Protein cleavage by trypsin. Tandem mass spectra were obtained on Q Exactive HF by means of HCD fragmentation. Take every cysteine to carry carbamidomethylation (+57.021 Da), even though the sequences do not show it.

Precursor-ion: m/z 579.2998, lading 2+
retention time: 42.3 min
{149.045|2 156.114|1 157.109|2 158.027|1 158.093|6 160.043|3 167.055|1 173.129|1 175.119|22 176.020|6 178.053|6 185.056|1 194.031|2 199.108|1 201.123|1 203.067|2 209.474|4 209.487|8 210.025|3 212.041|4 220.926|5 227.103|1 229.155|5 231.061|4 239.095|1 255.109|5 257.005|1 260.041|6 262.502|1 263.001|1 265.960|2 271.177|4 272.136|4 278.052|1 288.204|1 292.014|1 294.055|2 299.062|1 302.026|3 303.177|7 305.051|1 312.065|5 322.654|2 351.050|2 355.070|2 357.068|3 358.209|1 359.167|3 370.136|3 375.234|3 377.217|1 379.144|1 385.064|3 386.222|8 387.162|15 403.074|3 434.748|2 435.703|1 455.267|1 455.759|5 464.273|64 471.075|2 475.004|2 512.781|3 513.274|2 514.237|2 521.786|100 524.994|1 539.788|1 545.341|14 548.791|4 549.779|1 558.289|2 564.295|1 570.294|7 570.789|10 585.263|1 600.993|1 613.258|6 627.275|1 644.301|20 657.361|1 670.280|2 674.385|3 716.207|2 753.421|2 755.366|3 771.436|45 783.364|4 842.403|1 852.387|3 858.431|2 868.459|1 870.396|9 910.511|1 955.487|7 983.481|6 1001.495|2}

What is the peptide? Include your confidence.
DDRPEGLSLR
Est. probability: 0.99
Competing matches: nothing close

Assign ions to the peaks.
y1 +R 175.119, y2 +L 288.204, y3 +S 375.234, y5 +GL 545.341, y6 +E 674.385, y7 +P 771.436, y7++ 386.222, y8++ +R 464.273, y9++ +D 521.786, b2 +DD 231.061, b3 +R 387.162, b5 +PE 613.258, b6 +G 670.280, b7 +L 783.364, b8 +S 870.396, b8++ 435.703, b9 +L 983.481, y1-H2O 157.109, y1-NH3 158.093, y2-NH3 271.177, y3-NH3 358.209, y6-NH3 657.361, y7-H2O 753.421, y7-H2O++ 377.217, y8-NH3 910.511, y8-H2O++ 455.267, y8-NH3++ 455.759, y9-H2O++ 512.781, y9-NH3++ 513.274, b3-NH3 370.136, b8-H2O 852.387, a2 203.067, a3 359.167, a5 585.263, a7 755.366, a8 842.403, a9 955.487, precursor-H2O++ 570.294, precursor-NH3++ 570.789, internal LS-CO 173.129, internal PE-CO 199.108, internal LS 201.123, internal PE 227.103, internal DR 272.136

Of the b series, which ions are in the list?
b2, b3, b5, b6, b7, b8 and b9.